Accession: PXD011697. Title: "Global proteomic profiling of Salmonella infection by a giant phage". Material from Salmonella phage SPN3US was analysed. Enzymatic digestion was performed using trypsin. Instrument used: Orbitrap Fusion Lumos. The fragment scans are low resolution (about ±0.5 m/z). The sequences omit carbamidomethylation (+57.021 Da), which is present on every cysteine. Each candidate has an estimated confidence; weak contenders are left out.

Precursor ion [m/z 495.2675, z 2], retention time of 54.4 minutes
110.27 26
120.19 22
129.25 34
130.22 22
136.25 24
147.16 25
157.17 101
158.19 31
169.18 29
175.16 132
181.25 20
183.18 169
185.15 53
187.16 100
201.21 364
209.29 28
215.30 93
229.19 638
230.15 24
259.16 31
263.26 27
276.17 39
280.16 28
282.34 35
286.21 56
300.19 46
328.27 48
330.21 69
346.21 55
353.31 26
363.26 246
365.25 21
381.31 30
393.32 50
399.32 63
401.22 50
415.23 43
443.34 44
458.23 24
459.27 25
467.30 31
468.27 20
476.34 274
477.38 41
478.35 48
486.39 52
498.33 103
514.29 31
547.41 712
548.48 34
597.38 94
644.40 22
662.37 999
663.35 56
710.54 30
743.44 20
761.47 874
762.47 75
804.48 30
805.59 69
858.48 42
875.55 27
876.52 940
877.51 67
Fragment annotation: 175.16 y1, 276.17 y2, 363.26 y3, 476.34 y4, 547.41 y5, 662.37 y6, 761.47 y7, 381.31 y7(2+), 876.52 y8, 229.19 b2, 328.27 b3, 443.34 b4, 514.29 b5, 157.17 y1-18, 259.16 y2-17, 346.21 y3-17, 459.27 y4-17, 644.40 y6-18, 743.44 y7-18, 858.48 y8-18, 201.21 a2, 300.19 a3, 415.23 a4, 477.38 y4+i, 548.48 y5+i, 663.35 y6+i, 762.47 y7+i, 877.51 y8+i
Peptide: IDVDALSTR
P(correct): 99%
Monoisotopic mass: 988.5189 Da
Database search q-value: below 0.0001
Observed mass: 988.520 Da
Order taken from the database: none